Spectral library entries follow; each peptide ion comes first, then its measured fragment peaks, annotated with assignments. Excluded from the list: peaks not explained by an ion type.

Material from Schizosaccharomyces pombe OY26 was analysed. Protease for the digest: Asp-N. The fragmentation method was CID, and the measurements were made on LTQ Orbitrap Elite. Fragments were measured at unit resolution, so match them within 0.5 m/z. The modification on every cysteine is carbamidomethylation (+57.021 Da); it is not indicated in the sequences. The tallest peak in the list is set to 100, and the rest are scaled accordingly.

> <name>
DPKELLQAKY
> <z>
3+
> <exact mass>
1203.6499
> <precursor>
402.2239
mz,abundance [%],assignment
255.41,21,y4 2+
310.19,7,y2
311.94,19,y5 2+
339.89,6,b6-H2O 2+
348.71,51,b6 2+
363.26,15,y3-H2O
363.97,52,y9 3+
412.94,18,b7 2+
491.24,15,y4-H2O
492.26,32,y4-NH3
509.31,100,y4
510.28,20,y4 M+1
512.26,5,b9 2+
565.32,5,b5-H2O
583.33,65,b5
584.32,15,b5 M+1
696.40,16,b6
697.34,6,b6 M+1
Posterior probability: 0.99

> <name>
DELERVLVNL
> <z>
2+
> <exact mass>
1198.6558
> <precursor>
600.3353
mz,abundance [%],assignment
229.08,10,y2-NH3
245.08,6,b2
246.08,38,y2
328.23,6,y3-NH3
345.19,23,y3
428.44,9,b7 2+
458.32,10,y4
478.45,13,y8 2+
487.23,6,b4
535.08,53,b9 2+
557.38,8,y5
643.34,8,b5
713.55,7,y6
742.40,23,b6
743.51,6,b6 M+1
842.57,8,y7
855.50,74,b7
856.47,28,b7 M+1
954.58,100,b8
955.57,46,y8
Posterior probability: 0.99

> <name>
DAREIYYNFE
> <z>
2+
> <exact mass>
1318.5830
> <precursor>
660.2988
mz,abundance [%],assignment
295.15,24,y2
409.14,12,y3
555.15,14,y4-NH3
585.31,68,b5
586.22,10,b5 M+1
586.97,100,b9 2+
735.25,40,y5
736.35,17,y5 M+1
748.32,84,b6
749.43,32,b6 M+1
911.44,48,b7
912.40,15,b7 M+1
1025.43,48,b8
1026.43,18,b8 M+1
1172.54,17,b9
Posterior probability: 0.99

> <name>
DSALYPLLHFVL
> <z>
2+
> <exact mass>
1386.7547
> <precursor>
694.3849
mz,abundance [%],assignment
256.09,14,b3-H2O
274.05,8,b3
369.33,4,b4-H2O
387.15,23,b4
515.38,12,y4
532.20,11,b5-H2O
550.26,34,b5
579.34,16,b10 2+
619.87,10,b11-H2O 2+
628.88,69,b11 2+
838.54,100,y7
839.51,12,y7 M+1
873.52,8,b8
1001.55,47,y8
1010.57,7,b9
1114.70,5,y9
1157.61,17,b10
1256.69,11,b11
Posterior probability: 0.99